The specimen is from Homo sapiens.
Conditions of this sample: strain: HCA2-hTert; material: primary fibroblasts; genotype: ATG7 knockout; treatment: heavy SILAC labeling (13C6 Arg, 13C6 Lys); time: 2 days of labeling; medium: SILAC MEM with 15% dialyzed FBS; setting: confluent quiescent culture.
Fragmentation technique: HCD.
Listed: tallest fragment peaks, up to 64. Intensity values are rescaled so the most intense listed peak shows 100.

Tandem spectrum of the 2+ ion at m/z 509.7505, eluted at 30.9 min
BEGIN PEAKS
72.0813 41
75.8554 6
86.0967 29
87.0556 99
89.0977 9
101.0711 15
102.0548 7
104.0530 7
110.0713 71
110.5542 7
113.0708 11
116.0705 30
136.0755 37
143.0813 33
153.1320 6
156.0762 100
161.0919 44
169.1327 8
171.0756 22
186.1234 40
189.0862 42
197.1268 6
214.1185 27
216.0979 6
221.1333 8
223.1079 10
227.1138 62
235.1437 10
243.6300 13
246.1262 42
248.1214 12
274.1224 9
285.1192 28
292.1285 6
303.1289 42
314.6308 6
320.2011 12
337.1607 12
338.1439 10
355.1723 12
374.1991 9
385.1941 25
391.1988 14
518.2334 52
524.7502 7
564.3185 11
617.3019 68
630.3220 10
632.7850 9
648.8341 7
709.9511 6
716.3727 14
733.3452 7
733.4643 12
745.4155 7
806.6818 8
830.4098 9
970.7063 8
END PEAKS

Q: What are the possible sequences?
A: STNVVYQAH
Posterior probability: 99%

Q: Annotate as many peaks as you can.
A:
  156.0762 y1
  227.1138 y2
  355.1723 y3
  518.2334 y4
  617.3019 y5
  716.3727 y6
  830.4098 y7
  189.0862 b2
  303.1289 b3
  337.1607 y3-H2O
  338.1439 y3-NH3
  171.0756 b2-H2O
  285.1192 b3-H2O
  161.0919 a2
  186.1234 int. NV-CO
  214.1185 int. NV
  216.0979 int. TN
  292.1285 int. YQ
  391.1988 int. VYQ
  72.0813 imm V
  87.0556 imm N
  101.0711 imm Q
  110.0713 imm H
  136.0755 imm Y

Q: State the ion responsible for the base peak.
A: The ion observed at m/z 156.0762 is y1. It represents the last residue (H), charge 1+.

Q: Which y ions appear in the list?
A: y1, y2, y3, y4, y5, y6 and y7.

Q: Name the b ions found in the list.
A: b2 and b3.